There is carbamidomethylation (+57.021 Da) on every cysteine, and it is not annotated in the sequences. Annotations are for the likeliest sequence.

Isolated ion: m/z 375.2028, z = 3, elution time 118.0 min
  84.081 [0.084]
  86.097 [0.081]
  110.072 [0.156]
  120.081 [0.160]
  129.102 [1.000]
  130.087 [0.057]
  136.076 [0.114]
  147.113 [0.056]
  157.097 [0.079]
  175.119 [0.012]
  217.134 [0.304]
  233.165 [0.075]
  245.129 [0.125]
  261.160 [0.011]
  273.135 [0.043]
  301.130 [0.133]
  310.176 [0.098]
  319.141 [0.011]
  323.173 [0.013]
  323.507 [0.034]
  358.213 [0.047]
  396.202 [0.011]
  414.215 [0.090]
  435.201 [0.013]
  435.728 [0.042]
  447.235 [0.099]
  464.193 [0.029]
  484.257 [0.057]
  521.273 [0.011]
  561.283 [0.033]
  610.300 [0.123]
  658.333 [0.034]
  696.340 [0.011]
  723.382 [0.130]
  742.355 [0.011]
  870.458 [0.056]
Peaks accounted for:
84.08  immonium K-NH3
86.10  immonium L/I
110.07  immonium H
120.08  immonium F
129.10  a2
130.09  y1-NH3
136.08  immonium Y
147.11  y1
157.10  b2
217.13  int(PF-CO)
233.17  int(FL-CO)
245.13  int(PF)
261.16  int(FL)
273.14  int(YH-CO)
301.13  int(YH)
310.18  y2
323.17  y7(3+)
358.21  int(PFL)
414.22  int(LYH)
435.73  y6(2+)
447.24  y3
464.19  int(YHY)
484.26  y7(2+)
521.27  int(PFLY)
561.28  int(FLYH)
610.30  y4
658.33  int(PFLYH)
723.38  y5
870.46  y6
Possible identities:
#1 GVPFLYHYK [almost certain]
Modifications: none | Molecular formula: C57H78N12O12 | Error: +0.3 ppm | Explained intensity: 97% | Backbone bonds with an ion: 7 of 8 | Neutral mass: 1122.587 Da

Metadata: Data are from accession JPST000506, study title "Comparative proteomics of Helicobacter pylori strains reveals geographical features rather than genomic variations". Sample conditions: organism: Helicobacter pylori. Proteins were proteolysed with trypsin.